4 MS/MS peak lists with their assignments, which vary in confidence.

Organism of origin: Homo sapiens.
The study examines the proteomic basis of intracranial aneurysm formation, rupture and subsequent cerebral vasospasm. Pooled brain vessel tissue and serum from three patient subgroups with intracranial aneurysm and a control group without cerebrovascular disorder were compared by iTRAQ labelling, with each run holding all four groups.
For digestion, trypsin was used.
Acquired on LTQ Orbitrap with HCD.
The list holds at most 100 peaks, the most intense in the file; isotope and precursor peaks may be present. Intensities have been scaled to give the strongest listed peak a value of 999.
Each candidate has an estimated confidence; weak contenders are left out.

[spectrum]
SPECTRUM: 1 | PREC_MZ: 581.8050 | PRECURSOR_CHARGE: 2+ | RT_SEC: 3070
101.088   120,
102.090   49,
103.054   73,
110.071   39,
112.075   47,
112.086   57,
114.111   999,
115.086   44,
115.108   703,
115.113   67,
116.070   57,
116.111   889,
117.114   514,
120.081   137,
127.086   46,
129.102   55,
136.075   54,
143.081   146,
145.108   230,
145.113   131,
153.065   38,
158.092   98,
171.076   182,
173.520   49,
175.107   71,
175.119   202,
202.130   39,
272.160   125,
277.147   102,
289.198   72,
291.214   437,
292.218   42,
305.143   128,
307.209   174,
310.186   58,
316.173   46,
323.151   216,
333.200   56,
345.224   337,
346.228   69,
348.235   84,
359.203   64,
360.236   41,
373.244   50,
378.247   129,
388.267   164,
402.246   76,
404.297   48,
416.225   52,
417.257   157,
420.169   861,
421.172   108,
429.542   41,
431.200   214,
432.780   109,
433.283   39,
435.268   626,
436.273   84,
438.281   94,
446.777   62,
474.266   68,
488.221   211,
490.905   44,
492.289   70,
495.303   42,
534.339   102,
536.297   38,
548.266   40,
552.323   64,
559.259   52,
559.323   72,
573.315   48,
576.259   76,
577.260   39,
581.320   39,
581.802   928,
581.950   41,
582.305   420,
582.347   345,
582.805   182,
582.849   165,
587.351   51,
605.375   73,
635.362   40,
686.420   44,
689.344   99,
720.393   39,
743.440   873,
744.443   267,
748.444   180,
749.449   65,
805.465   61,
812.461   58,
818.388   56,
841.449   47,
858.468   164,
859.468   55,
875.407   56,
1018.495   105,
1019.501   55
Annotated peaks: y(1) = 175.119 | y(3) = 345.224 | y(4) = 474.266 | y(5) = 587.351 | y(6) = 686.420 | y(7) = 743.440 | y(8) = 858.468 | b(1) = 305.143 | b(2) = 420.169 | b(4) = 576.259 | b(5) = 689.344 | b(6) = 818.388 | b(7) = 875.407 | y(1)-NH3 = 158.092 | y(8)-NH3 = 841.449 | a(1) = 277.147 | a(4) = 548.266 | parent^2+ = 581.802 | immonium R-NH3 = 112.086 | whole tag = 145.108 | reporter ion = 114.111 | reporter ion = 115.108 | reporter ion = 115.113 | reporter ion = 116.111 | reporter ion = 117.114 | y(3) M+1 = 346.228 | b(2) M+1 = 421.172 | b(4) M+1 = 577.260 | parent^2+ M+1 = 582.305 | parent^2+ M+2 = 582.805 | y(7) M+1 = 744.443 | y(8) M+1 = 859.468
Rank 1: [iTRAQ4plex]-C[Carbamidomethyl]N[Deamidated]GVLEGIR [very strong, 99%]
PTMs: an iTRAQ 4-plex tag on the N-terminus, carbamidomethylation on C1 and deamidation on N2
Monoisotopic mass: 1161.5934 Da
Neutral mass: 1161.595 Da

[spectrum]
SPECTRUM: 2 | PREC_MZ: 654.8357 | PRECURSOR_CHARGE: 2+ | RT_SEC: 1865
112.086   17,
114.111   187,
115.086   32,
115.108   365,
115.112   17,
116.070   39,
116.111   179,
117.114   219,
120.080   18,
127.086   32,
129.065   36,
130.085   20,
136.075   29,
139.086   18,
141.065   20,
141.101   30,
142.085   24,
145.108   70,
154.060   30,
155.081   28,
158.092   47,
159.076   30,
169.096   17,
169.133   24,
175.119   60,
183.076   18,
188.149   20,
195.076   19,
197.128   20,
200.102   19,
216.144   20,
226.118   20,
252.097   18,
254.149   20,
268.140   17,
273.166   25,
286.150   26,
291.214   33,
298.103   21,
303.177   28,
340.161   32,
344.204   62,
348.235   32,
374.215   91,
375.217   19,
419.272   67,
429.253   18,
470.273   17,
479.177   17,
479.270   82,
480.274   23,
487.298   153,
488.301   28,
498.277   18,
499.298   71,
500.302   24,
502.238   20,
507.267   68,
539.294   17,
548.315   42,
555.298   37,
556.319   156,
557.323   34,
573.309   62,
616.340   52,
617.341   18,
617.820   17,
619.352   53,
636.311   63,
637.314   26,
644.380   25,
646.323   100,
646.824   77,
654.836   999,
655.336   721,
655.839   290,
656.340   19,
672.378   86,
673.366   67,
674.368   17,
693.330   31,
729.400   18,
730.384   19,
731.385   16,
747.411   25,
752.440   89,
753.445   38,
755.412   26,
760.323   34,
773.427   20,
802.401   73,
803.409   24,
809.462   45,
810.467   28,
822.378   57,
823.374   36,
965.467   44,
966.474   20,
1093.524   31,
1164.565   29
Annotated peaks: y(1) = 175.119 | y(2) = 303.177 | y(3) = 374.215 | y(4) = 487.298 | y(5) = 616.340 | y(6) = 802.401 | y(7) = 965.467 | y(8) = 1093.524 | b(1) = 216.144 | b(2) = 344.204 | b(3) = 507.267 | b(4) = 693.330 | b(5) = 822.378 | y(1)-NH3 = 158.092 | y(2)-NH3 = 286.150 | y(4)-NH3 = 470.273 | a(1) = 188.149 | a(3) = 479.270 | parent-NH3^2+ = 646.323 | parent^2+ = 654.836 | int(YE[Carbamidomethyl]E) = 479.177 | immonium R-NH3 = 112.086 | immonium Y = 136.075 | whole tag = 145.108 | reporter ion = 114.111 | reporter ion = 115.108 | reporter ion = 115.112 | reporter ion = 116.111 | reporter ion = 117.114 | y(3) M+1 = 375.217 | a(3) M+1 = 480.274 | y(4) M+1 = 488.301 | y(5) M+1 = 617.341 | parent-NH3^2+ M+1 = 646.824 | parent^2+ M+1 = 655.336 | parent^2+ M+2 = 655.839 | parent^2+ M+3 = 656.340 | y(6) M+1 = 803.409 | b(5) M+1 = 823.374 | y(7) M+1 = 966.474
Rank 1: [iTRAQ4plex]-AQYE[Carbamidomethyl]EIAQR [weak, 45%] or [iTRAQ4plex]-AQYEE[Carbamidomethyl]IAQR [very weak, 25%]
Positional isomers that this scan does not fully resolve.
Neutral mass: 1307.657 Da

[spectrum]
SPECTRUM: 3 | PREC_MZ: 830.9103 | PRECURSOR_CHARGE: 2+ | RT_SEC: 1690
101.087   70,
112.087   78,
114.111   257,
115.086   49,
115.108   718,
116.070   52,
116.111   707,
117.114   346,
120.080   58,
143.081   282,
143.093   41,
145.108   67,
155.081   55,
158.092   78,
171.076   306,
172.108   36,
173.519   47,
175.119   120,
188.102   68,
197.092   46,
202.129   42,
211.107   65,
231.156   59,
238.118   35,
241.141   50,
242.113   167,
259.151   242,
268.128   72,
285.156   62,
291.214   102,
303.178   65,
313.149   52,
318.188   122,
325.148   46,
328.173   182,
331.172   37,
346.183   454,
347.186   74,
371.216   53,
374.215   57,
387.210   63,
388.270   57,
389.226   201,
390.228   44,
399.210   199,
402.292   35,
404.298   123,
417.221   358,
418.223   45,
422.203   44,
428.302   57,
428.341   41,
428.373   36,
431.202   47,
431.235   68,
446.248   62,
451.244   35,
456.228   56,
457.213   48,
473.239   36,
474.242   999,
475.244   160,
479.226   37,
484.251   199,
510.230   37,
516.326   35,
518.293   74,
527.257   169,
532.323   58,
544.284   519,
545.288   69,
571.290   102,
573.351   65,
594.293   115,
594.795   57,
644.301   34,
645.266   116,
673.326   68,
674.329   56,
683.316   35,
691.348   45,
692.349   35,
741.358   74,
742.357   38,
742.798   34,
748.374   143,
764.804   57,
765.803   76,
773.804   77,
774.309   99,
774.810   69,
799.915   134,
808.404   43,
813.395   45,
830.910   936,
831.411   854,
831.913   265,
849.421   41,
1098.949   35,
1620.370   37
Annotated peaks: -
Rank 1: no confident match
Neutral mass: 1659.806 Da

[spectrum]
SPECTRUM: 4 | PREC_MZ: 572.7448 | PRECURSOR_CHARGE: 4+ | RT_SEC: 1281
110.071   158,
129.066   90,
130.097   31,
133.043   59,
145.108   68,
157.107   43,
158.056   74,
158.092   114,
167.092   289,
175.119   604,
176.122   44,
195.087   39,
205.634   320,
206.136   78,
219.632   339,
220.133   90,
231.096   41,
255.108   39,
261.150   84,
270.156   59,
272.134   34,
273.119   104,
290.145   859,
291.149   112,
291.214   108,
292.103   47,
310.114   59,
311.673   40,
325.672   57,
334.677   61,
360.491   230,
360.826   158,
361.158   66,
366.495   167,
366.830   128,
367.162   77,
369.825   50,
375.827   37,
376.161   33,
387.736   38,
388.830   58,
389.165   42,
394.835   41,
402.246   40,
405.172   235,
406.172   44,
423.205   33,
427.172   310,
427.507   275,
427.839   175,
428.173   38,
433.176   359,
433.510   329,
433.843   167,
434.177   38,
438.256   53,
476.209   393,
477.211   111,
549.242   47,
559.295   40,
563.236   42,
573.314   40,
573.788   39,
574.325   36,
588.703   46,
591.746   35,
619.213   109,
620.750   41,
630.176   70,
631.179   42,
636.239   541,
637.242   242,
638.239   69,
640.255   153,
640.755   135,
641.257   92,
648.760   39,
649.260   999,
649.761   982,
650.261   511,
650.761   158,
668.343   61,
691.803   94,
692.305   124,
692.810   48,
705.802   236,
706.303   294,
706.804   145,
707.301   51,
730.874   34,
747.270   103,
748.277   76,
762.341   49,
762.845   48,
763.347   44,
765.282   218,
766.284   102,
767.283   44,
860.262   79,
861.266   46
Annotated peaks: y(1) = 175.119 | y(2) = 290.145 | y(3) = 405.172 | y(4) = 476.209 | y(5) = 636.239 | y(6) = 765.282 | b(2) = 438.256 | b(2)^2+ = 219.632 | b(3)^2+ = 270.156 | b(4) = 668.343 | b(4)^2+ = 334.677 | b(7)^2+ = 563.236 | b(7)^3+ = 375.827 | b(8)^2+ = 591.746 | b(8)^3+ = 394.835 | b(9)^2+ = 649.260 | b(9)^3+ = 433.176 | b(10)^2+ = 705.802 | b(11)^2+ = 762.341 | y(1)-H2O = 157.107 | y(1)-NH3 = 158.092 | y(2)-H2O = 272.134 | y(2)-NH3 = 273.119 | y(5)-NH3 = 619.213 | y(6)-H2O = 747.270 | b(3)-H2O^2+ = 261.150 | b(4)-H2O^2+ = 325.672 | b(9)-H2O^2+ = 640.255 | int(HG-CO) = 167.092 | int(HG) = 195.087 | int(TE) = 231.096 | int(HGD) = 310.114 | immonium H = 110.071 | immonium C(cam) = 133.043 | whole tag = 145.108 | y(1) M+1 = 176.122 | b(2)^2+ M+1 = 220.133 | y(2) M+1 = 291.149 | b(7)^3+ M+1 = 376.161 | y(3) M+1 = 406.172 | b(9)^3+ M+1 = 433.510 | b(9)^3+ M+2 = 433.843 | b(9)^3+ M+3 = 434.177 | y(4) M+1 = 477.211 | y(5) M+1 = 637.242 | b(9)-H2O^2+ M+1 = 640.755 | b(9)-H2O^2+ M+2 = 641.257 | b(9)^2+ M+1 = 649.761 | b(9)^2+ M+2 = 650.261 | b(9)^2+ M+3 = 650.761 | b(10)^2+ M+1 = 706.303 | b(10)^2+ M+2 = 706.804 | b(10)^2+ M+3 = 707.301 | y(6)-H2O M+1 = 748.277 | b(11)^2+ M+1 = 762.845 | b(11)^2+ M+2 = 763.347 | y(6) M+1 = 766.284 | y(6) M+2 = 767.283
Rank 1: [iTRAQ4plex]-VH[Carbamidomethyl]TEC[Carbamidomethyl]C[Carbamidomethyl]HGDLLEC[Carbamidomethyl]ADDR [strong, 90%]
PTMs: an iTRAQ 4-plex tag on the N-terminus, carbamidomethylation on H2, carbamidomethylation on C5, carbamidomethylation on C6 and carbamidomethylation on C13
Monoisotopic mass: 2286.9538 Da
Neutral mass: 2286.950 Da